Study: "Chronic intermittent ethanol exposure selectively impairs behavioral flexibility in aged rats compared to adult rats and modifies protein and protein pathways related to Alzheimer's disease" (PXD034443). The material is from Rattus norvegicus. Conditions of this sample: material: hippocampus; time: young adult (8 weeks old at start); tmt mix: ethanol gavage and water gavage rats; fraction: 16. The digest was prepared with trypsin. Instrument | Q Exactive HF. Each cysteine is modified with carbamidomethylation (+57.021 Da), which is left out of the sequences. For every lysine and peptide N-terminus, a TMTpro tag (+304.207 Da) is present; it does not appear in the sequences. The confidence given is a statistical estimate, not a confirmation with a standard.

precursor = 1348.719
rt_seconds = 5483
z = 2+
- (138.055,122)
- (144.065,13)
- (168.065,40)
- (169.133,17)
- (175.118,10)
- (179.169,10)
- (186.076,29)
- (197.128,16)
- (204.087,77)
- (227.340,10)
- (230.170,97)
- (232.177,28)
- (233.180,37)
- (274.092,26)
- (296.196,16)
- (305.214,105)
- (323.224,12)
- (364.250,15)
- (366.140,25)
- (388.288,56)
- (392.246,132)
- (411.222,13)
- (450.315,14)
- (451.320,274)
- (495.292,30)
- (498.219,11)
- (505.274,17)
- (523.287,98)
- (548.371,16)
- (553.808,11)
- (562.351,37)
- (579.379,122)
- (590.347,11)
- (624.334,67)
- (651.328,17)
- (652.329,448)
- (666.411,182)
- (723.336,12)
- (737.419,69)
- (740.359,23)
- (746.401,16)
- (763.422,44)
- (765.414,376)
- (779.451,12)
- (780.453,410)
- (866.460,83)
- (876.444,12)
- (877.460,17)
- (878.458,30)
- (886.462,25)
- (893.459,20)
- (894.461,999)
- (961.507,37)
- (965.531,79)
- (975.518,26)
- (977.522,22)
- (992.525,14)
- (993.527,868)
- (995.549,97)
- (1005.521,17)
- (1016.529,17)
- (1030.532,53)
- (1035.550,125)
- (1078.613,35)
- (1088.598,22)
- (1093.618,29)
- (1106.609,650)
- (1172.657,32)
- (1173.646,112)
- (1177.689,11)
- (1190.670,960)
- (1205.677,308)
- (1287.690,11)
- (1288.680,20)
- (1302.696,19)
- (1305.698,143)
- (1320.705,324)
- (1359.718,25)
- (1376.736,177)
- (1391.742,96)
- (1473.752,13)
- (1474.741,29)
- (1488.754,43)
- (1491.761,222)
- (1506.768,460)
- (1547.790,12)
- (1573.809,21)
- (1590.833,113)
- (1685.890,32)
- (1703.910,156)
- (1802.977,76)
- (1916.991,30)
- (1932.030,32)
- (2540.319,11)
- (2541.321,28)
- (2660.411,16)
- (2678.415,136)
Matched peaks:
mz,ion
451.320,y1 +K
579.379,y2 +Q
666.411,y3 +S
780.453,y4 +N
1093.618,y7 +VVD
1190.670,y8 +P
1305.698,y9 +D
1376.736,y10 +A
1491.761,y11 +D
1590.833,y12 +V
1703.910,y13 +L
1802.977,y14 +V
1932.030,y15 +E
392.246,b1 +S
523.287,b2 +M
652.329,b3 +E
765.414,b4 +I
894.461,b5 +E
993.527,b6 +V
1106.609,b7 +L
1205.677,b8 +V
1320.705,b9 +D
1391.742,b10 +A
1506.768,b11 +D
1916.991,b15
562.351,y2-NH3
763.422,y4-NH3
878.458,y5-NH3
977.522,y6-NH3
1172.657,y8-H2O
1173.646,y8-NH3
1287.690,y9-H2O
1288.680,y9-NH3
1359.718,y10-NH3
1473.752,y11-H2O
1474.741,y11-NH3
1573.809,y12-NH3
1685.890,y13-H2O
505.274,b2-H2O
876.444,b5-H2O
975.518,b6-H2O
1088.598,b7-H2O
1302.696,b9-H2O
1488.754,b11-H2O
364.250,a1
495.292,a2
624.334,a3
737.419,a4
866.460,a5
965.531,a6
1078.613,a7
1177.689,a8
169.133,internal PV-CO
197.128,internal PV
296.196,internal PVV
411.222,internal DPVV
305.214,whole tag
Interpretation: SMEIEVLVDADPVVDNSQK
Estimated probability: 99%
Mods: only the fixed ones; Formula: C104[13C]14H196N24[15N]4O40S; Calculated mass: 2695.4235 Da; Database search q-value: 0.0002; Measured neutral mass: 2695.423 Da; Order not fixed by the main ion series: V13-D15